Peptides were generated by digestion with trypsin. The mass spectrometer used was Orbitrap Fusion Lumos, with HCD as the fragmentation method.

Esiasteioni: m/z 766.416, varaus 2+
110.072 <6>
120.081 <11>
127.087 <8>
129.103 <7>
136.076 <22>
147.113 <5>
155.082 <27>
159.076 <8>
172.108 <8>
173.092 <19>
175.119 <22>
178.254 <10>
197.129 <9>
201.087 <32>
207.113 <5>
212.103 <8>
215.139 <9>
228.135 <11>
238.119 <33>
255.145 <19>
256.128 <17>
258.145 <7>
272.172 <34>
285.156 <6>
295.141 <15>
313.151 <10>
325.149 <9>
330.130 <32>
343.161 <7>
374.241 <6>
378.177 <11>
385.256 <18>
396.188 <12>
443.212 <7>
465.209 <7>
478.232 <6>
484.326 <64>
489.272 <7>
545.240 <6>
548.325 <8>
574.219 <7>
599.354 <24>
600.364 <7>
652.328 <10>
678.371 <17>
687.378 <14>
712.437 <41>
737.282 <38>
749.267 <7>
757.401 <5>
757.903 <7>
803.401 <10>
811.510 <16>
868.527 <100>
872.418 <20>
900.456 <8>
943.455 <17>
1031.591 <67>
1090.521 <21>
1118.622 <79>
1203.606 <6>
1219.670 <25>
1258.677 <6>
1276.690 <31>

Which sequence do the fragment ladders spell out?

Neutral precursor mass: 1530.817 Da, from m/z 766.416 at charge 2+.

y ions read from the C-terminal end; the starting point is water plus a proton (19.018):
y1 175.119: +156.101 = R
y2 272.172: +97.053 = P
y3 385.256: +113.084 = L/I
y4 484.326: +99.070 = V
y5 599.354: +115.028 = D
y6 712.437: +113.083 = L/I
y7 811.510: +99.073 = V
y8 868.527: +57.017 = G
y9 1031.591: +163.064 = Y
y10 1118.622: +87.031 = S
y11 1219.670: +101.048 = T
y12 1276.690: +57.020 = G
From the last y ion to the intact peptide (MH+): 255.13 = an open gap

Here is the b series, read from the N-terminus and starting from a proton (1.007):
b2 159.076: +158.069 = a gap (could be A + S, or G + T, in either order)
b3 256.128: +97.052 = P
b4 313.151: +57.023 = G

These singly charged ions give only part of the sequence: [158.069]PGTSYGVLDVLPR. Any L could be I.

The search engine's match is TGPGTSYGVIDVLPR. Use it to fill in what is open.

TG weighs 158.069, for the gap of 158.069.
Calculated mass 1530.804 Da; observed 1530.817 Da.

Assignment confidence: 0.90
Fragment ions: 127.087 int GP-CO | 136.076 imm(Y) | 155.082 int GP | 159.076 b2 | 175.119 y1 | 212.103 int GPG | 228.135 a3 | 238.119 b3-H2O | 255.145 y2-NH3 | 256.128 b3 | 272.172 y2 | 285.156 a4 | 295.141 b4-H2O | 313.151 b4 | 343.161 int PGTS | 385.256 y3 | 396.188 b5-H2O | 484.326 y4 | 599.354 y5 | 678.371 y13-H2O++ | 687.378 y13++ | 712.437 y6 | 757.401 prec-H2O++ | 757.903 prec-NH3++ | 811.510 y7 | 868.527 y8 | 1031.591 y9 | 1118.622 y10 | 1219.670 y11 | 1258.677 y12-H2O | 1276.690 y12
Probable co-eluting peptide: AEEIFAGYYDVQK (2+, m/z 766.86): 147.113 y1 | 201.087 b2 | 330.130 b3 | 374.241 y3 | 443.212 b4 | 652.328 y5 | 872.418 y7 | 943.455 y8 | 1090.521 y9 | 1203.606 y10